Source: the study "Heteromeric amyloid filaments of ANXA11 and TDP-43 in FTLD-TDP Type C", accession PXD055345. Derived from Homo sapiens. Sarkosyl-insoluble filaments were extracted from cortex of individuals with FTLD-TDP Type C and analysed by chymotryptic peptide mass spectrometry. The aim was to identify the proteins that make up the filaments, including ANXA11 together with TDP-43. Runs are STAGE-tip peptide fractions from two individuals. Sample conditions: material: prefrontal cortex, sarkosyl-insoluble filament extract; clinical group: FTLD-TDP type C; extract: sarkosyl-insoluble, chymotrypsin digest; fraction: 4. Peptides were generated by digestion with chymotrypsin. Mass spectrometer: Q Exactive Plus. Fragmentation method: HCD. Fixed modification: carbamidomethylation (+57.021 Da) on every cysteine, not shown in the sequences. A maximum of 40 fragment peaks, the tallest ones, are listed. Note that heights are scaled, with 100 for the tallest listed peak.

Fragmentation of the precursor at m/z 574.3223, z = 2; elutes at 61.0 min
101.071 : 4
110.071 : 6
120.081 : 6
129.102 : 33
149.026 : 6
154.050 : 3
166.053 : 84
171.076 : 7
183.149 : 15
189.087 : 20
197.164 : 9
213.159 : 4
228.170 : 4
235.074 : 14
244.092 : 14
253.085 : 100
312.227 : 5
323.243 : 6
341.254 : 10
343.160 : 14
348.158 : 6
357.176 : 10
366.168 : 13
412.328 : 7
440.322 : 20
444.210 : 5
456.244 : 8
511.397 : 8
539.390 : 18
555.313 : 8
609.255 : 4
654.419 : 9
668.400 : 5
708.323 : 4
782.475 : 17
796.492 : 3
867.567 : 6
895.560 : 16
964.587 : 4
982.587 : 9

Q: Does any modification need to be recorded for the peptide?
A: Yes, list oxidation on M10.

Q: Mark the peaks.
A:
mz,ion
166.053,y1
253.085,y2
366.168,y3
609.255,y5
708.323,y6
228.170,b2
341.254,b3
440.322,b4
539.390,b5
654.419,b6
782.475,b7
895.560,b8
982.587,b9
189.087,y2-CH4SO
235.074,y2-H2O
348.158,y3-H2O
323.243,b3-H2O
964.587,b9-H2O
412.328,a4
511.397,a5
867.567,a8
213.159,int VL
244.092,int DQ
312.227,int VLV
343.160,int VDQ
357.176,int DQL
444.210,int DQLS
456.244,int VDQL
101.071,Imm-Q

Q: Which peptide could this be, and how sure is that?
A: KVLVVDQLSM[Oxidation]
Certainty: firm